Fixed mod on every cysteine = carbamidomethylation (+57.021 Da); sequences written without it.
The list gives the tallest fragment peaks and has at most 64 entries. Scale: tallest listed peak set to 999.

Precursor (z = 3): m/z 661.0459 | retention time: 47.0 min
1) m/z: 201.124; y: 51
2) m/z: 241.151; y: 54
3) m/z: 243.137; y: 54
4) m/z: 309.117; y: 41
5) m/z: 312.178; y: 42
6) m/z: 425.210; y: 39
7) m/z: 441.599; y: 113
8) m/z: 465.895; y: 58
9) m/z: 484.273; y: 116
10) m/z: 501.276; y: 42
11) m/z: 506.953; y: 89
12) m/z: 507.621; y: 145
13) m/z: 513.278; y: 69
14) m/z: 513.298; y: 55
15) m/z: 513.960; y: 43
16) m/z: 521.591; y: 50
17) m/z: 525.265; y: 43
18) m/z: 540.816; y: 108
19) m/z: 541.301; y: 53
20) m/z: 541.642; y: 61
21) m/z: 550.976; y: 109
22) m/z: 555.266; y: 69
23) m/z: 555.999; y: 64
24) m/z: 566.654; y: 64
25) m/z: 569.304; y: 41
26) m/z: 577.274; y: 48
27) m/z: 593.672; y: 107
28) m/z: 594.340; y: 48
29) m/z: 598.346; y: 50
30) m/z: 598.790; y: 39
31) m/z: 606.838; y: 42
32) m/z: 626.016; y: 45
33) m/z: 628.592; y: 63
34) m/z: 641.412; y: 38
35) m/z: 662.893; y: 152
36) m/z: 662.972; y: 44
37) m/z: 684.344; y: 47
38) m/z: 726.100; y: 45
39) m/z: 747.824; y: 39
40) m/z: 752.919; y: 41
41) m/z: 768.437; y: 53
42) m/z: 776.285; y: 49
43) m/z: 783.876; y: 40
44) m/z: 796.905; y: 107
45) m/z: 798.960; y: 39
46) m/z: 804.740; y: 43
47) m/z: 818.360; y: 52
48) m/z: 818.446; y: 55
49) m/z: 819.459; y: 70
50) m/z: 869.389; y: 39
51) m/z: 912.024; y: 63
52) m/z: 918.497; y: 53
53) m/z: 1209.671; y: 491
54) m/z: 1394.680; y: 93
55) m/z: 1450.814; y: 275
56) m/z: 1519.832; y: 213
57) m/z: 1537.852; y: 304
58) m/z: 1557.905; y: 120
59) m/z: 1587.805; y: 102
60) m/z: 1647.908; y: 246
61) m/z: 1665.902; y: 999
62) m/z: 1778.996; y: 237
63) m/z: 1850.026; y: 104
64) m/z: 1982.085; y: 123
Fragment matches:
b8^2: 484.273
b9^2: 540.816
b10: 1209.671
b12: 1450.814
b13: 1537.852
b14: 1665.902
b15: 1778.996
b16: 1850.026
y5-H2O: 513.298
b13-H2O: 1519.832
b14-H2O: 1647.908
Top candidate: RRNVQALEIELQSQLAL
Estimated probability: 0.95
Modified residues: none
Monoisotopic mass: 1980.1116 Da
Precursor error: +2.1 ppm
Bond coverage: 8 of 16
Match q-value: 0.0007
Species: Homo sapiens
Precursor neutral mass: 1980.116 Da
Residues the ladder does not order: R1-E8, L11-Q12

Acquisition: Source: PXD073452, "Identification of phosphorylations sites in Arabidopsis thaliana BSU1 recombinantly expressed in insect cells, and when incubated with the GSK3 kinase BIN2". The sample is from Arabidopsis thaliana. The study maps in vitro phosphorylation sites of the Arabidopsis phosphatase BSU1 (Kelch domain, phosphatase domain and full-length protein) expressed in baculovirus-infected insect cells. The proteins were analysed alone (control) or after incubation with the GSK3 kinase BIN2 expressed in E. coli, with ATP and MgCl2. Recombinant proteins run on SDS-PAGE, Coomassie-stained bands excised and digested with trypsin or chymotrypsin; nano-LC C18 reversed-phase separation with data-dependent MS/MS on a timsTOF Pro (PASEF) or Orbitrap Fusion (HCD, ion trap MS2). Peptides were generated by digestion with chymotrypsin.